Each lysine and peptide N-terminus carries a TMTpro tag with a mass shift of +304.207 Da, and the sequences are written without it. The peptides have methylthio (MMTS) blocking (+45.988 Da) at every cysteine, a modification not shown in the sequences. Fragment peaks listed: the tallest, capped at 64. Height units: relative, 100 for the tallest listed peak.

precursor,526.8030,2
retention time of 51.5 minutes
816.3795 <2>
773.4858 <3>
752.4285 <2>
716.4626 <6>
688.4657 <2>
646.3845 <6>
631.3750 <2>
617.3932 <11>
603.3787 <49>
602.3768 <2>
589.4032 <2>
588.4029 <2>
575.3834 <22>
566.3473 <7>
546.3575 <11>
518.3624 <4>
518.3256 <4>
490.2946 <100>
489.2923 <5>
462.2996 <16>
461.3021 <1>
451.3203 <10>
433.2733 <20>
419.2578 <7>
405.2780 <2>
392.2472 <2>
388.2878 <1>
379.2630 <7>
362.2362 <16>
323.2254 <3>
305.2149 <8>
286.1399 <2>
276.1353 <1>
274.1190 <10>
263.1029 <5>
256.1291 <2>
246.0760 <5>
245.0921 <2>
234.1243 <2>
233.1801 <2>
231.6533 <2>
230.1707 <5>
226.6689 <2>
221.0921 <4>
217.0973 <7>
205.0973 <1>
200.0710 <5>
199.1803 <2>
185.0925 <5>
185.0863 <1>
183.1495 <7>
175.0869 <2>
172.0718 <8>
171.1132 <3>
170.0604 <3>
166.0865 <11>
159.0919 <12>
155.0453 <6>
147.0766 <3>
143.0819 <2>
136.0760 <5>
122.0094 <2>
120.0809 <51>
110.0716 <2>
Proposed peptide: GQIIGNF, probability 0.95
Modified residues: only the fixed ones
Molecular formula: C42[13C]7H78N10[15N]2O13
Monoisotopic mass: 1051.5987 Da
Error: -6.9 ppm
Matched intensity: 58%
Bond coverage: 6 of 6
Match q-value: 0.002
Precursor neutral mass: 1051.591 Da
Cleavage: one end was not made by the enzyme
Annotation:
816.3795 <2> [?]
773.4858 <3> [b5]
752.4285 <2> [?]
716.4626 <6> [b4]
688.4657 <2> [a4]
646.3845 <6> [?]
631.3750 <2> [?]
617.3932 <11> [?]
603.3787 <49> [b3]
602.3768 <2> [?]
589.4032 <2> [?]
588.4029 <2> [?]
575.3834 <22> [a3]
566.3473 <7> [?]
546.3575 <11> [?]
518.3624 <4> [?]
518.3256 <4> [?]
490.2946 <100> [b2]
489.2923 <5> [?]
462.2996 <16> [a2]
461.3021 <1> [?]
451.3203 <10> [?]
433.2733 <20> [?]
419.2578 <7> [?]
405.2780 <2> [?]
392.2472 <2> [?]
388.2878 <1> [?]
379.2630 <7> [?]
362.2362 <16> [b1]
323.2254 <3> [?]
305.2149 <8> [whole tag]
286.1399 <2> [?]
276.1353 <1> [?]
274.1190 <10> [?]
263.1029 <5> [y2-NH3]
256.1291 <2> [?]
246.0760 <5> [?]
245.0921 <2> [?]
234.1243 <2> [?]
233.1801 <2> [?]
231.6533 <2> [?]
230.1707 <5> [?]
226.6689 <2> [?]
221.0921 <4> [?]
217.0973 <7> [?]
205.0973 <1> [?]
200.0710 <5> [?]
199.1803 <2> [?]
185.0925 <5> [?]
185.0863 <1> [?]
183.1495 <7> [?]
175.0869 <2> [?]
172.0718 <8> [int(GN)]
171.1132 <3> [int(IG)]
170.0604 <3> [?]
166.0865 <11> [y1]
159.0919 <12> [?]
155.0453 <6> [?]
147.0766 <3> [?]
143.0819 <2> [?]
136.0760 <5> [?]
122.0094 <2> [?]
120.0809 <51> [immonium F]
110.0716 <2> [?]

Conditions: This sample is of Homo sapiens origin. Sample details: strain: LNCaP; material: nuclear lysate. Digestion was done with trypsin. Measured on Orbitrap Exploris 480 (HCD).